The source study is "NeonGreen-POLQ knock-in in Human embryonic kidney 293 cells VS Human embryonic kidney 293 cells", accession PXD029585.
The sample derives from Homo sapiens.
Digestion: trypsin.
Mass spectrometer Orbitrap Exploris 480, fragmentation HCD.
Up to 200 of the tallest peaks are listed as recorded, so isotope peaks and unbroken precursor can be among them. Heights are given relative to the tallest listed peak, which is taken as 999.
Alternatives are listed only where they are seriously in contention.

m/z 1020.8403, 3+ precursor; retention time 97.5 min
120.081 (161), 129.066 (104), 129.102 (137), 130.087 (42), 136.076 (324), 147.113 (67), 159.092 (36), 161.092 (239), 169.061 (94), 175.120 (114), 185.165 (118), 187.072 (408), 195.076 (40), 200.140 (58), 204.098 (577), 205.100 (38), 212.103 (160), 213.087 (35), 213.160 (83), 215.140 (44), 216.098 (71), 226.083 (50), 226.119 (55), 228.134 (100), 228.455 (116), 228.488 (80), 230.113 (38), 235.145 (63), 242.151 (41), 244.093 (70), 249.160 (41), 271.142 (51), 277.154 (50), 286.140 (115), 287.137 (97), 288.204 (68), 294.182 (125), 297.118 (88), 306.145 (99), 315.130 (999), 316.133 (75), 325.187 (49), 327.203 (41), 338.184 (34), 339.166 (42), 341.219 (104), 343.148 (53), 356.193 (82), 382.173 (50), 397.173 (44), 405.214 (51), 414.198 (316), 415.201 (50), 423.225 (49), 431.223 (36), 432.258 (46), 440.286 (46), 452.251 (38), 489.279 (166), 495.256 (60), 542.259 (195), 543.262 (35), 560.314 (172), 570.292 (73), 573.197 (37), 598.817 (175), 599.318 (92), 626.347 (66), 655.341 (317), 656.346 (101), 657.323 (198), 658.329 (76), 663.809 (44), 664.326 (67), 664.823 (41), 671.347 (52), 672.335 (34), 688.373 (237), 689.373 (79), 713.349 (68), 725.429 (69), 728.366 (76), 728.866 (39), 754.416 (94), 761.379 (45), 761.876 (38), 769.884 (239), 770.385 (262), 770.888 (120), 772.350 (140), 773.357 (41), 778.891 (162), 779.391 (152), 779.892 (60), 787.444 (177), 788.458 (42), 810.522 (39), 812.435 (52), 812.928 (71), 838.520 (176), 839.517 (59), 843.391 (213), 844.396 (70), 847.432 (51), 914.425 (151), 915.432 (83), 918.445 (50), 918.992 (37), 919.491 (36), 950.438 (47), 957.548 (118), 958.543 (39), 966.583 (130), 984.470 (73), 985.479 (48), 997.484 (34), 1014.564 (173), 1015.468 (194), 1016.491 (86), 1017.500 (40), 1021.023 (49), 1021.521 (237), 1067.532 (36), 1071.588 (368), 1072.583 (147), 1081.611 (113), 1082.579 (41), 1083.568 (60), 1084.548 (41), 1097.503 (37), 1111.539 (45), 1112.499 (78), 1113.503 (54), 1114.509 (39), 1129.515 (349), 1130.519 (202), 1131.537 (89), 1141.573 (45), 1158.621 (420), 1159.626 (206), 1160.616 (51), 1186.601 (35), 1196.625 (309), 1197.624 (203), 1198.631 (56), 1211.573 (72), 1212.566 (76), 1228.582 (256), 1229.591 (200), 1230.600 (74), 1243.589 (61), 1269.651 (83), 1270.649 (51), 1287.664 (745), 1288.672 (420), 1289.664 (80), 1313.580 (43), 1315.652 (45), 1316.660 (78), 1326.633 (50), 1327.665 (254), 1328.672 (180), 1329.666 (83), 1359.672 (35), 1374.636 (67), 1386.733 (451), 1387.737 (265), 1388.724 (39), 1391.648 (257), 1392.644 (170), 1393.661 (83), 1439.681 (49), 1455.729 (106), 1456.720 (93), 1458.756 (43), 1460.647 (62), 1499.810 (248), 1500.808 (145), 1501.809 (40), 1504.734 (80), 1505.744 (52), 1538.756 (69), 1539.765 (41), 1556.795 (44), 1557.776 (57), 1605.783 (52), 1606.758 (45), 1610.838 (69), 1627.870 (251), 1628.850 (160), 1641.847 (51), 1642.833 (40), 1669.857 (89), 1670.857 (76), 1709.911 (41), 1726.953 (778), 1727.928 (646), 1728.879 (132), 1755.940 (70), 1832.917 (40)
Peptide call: IVNLREIQDDMQTLYVNTAADSFEFK (99%)
PTMs: none
Formula: C135H210N34O45S
Monoisotopic mass: 3059.4910 Da
Intensity explained: 34%
Bonds covered: 23 of 25
Order taken from the database: I1-V2, R5-E6
Ions assigned:
y1 +K 147.113
y2 +F 294.182
y3 +E 423.225
y4 +F 570.292
y5 +S 657.323
y6 +D 772.350
y7 +A 843.391
y8 +A 914.425
y9 +T 1015.468
y10 +N 1129.515
y11 +V 1228.582
y12 +Y 1391.648
y13 +L 1504.734
y14 +T 1605.783
b2 +IV 213.160
b3 +N 327.203
b4 +L 440.286
b6 +RE 725.429
b7 +I 838.520
b8 +Q 966.583
b9 +D 1081.611
b10 +D 1196.625
b10²⁺ 598.817
b11 +M 1327.665
b12 +Q 1455.729
b12²⁺ 728.366
b13²⁺ +T 778.891
b14 +L 1669.857
b15 +Y 1832.917
y1-H2O 129.102
y1-NH3 130.087
y2-NH3 277.154
y3-H2O 405.214
y10-NH3 1112.499
y12-NH3 1374.636
b13-H2O 1538.756
b13-H2O²⁺ 769.884
b13-NH3²⁺ 770.385
a2 185.165
a7 810.522
NTA internal 287.137
F immonium 120.081
Y immonium 136.076
b10²⁺ iso1 599.318
y5 iso1 658.329
b12²⁺ iso1 728.866
b13-NH3²⁺ iso1 770.888
y6 iso1 773.357
b13²⁺ iso1 779.391
b13²⁺ iso2 779.892
b7 iso1 839.517
y7 iso1 844.396
y8 iso1 915.432
y10-NH3 iso1 1113.503
y10-NH3 iso2 1114.509
y10 iso1 1130.519
b10 iso1 1197.624
b10 iso2 1198.631
y11 iso1 1229.591
y11 iso2 1230.600
b11 iso1 1328.672
b11 iso2 1329.666
y12 iso1 1392.644
b12 iso1 1456.720
y13 iso1 1505.744
b13-H2O iso1 1539.765
b14 iso1 1670.857